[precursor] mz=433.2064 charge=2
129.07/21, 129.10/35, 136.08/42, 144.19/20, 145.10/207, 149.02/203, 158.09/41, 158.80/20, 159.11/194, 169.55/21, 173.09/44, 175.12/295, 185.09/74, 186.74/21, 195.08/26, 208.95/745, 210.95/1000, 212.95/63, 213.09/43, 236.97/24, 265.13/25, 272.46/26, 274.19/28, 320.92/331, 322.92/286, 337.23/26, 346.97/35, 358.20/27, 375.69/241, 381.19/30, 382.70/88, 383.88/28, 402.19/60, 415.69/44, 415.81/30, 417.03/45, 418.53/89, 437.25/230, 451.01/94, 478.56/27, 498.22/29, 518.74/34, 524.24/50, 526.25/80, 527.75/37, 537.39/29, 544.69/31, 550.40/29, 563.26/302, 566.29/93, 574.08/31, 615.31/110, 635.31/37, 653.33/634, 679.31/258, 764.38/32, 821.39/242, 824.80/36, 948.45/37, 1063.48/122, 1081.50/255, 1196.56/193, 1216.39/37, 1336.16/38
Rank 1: DPSEYVR - almost certain
Modifications: none
Calculated mass: 864.3977 Da
Bonds covered: 6 of 6
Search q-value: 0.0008
Precursor neutral mass: 864.398 Da
Peaks accounted for:
136.08: Imm-Y
158.09: y1-NH3
175.12: y1
185.09: a2
195.08: b2-H2O
213.09: b2
274.19: y2
375.69: y6++
437.25: y3
566.29: y4
635.31: y5-H2O
653.33: y5

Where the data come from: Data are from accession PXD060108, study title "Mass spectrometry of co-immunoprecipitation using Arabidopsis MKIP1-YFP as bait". Species: Arabidopsis thaliana. Sample conditions: strain: Col-0; extract: anti-YFP co-immunoprecipitate. Peptides were produced with trypsin as the protease. Instrument = Q Exactive. Peaks come from MaxQuant's processed lists, in which most multiply charged fragments are given as 1+.